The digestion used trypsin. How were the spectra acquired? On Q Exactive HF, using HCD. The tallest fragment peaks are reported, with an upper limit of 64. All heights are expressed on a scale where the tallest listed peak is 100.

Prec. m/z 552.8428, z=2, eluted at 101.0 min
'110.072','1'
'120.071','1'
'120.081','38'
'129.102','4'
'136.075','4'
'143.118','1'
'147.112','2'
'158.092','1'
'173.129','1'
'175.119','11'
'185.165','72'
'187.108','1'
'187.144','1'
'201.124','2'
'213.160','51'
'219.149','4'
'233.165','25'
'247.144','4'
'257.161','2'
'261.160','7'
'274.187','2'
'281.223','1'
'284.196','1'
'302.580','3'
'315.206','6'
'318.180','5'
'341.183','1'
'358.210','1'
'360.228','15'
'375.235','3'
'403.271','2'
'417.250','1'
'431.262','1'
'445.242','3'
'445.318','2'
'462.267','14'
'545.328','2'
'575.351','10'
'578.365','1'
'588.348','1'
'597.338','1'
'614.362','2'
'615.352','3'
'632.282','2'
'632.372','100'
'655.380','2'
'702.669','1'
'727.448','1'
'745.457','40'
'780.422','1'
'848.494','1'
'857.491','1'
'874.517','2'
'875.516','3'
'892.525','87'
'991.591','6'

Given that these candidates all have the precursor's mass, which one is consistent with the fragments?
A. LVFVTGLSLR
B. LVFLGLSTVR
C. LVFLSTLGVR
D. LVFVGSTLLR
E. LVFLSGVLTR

B fits best. For the b and y ions, the match counts are 7 for A, 11 for B, 8 for C, 6 for D and 7 for E.

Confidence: 99%
Peaks accounted for:
- Imm-F, 120.081
- y1-NH3, 158.092
- internal LS-CO, 173.129
- y1, 175.119
- a2, 185.165
- internal LS, 201.124
- b2, 213.160
- internal VF-CO, 219.149
- internal FL-CO, 233.165
- internal VF, 247.144
- y2-NH3, 257.161
- internal FL, 261.160
- y2, 274.187
- internal LGL, 284.196
- internal FLG, 318.180
- y3-NH3, 358.210
- b3, 360.228
- y3, 375.235
- internal VFLG, 417.250
- internal FLGL, 431.262
- y4-NH3, 445.242
- y4, 462.267
- y5, 575.351
- y6-H2O, 614.362
- y6-NH3, 615.352
- y6, 632.372
- y7-H2O, 727.448
- y7, 745.457
- y8-H2O, 874.517
- y8, 892.525
- y9, 991.591